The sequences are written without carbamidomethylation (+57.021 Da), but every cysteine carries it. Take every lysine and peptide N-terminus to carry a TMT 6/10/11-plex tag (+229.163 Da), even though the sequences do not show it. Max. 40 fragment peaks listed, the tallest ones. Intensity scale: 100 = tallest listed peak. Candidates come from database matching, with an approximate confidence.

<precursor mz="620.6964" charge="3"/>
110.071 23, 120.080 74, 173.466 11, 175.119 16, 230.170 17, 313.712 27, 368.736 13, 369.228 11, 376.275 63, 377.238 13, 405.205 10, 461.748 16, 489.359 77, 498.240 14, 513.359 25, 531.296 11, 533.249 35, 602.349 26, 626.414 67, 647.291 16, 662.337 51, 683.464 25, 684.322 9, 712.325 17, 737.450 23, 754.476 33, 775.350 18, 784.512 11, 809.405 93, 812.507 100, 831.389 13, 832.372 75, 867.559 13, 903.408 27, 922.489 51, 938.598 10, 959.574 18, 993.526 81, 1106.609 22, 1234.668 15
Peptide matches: {"AETMFLAIQHLK": "99%"}
PTMs: only the fixed ones
Chemical formula: C80[13C]8H144N18[15N]2O21S
Cleavages seen: 9 of 11
Protein: Poly(A) polymerase (CTHT_0027160, G0S6X0)
Neutral mass: 1859.067 Da
Order not fixed by the main ion series: A1-T3
Explained peaks: y1 at 376.275; y2 at 489.359; y3 at 626.414; y3²⁺ at 313.712; y4 at 754.476; y5 at 867.559; y6 at 938.598; b3 at 531.296; b4 at 662.337; b5 at 809.405; b6 at 922.489; b7 at 993.526; b8 at 1106.609; b9 at 1234.668; y4-NH3 at 737.450; y4-NH3²⁺ at 369.228; immonium H at 110.071; immonium F at 120.080; cleaved tag at 230.170
Probably mixed in: LGILGEFAGGANPTCR/3 at m/z 621.33, with y1 at 175.119; b3 at 513.359; y4 at 533.249; y5 at 647.291; b5 at 683.464; y7 at 775.350; b6 at 812.507; y8 at 832.372; y9 at 903.408; b7 at 959.574

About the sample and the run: The biological material was derived from Thermochaetoides thermophila. Sample details: strain: CGMCC 3.17990; material: mycelium; medium: CCM medium; time: 3 days growth; temperature: 30, 50 and 55 °C mixed in one TMT set; fraction: 7. Proteolytic enzyme: trypsin. Acquisition details: instrument Q Exactive Plus, fragmentation HCD.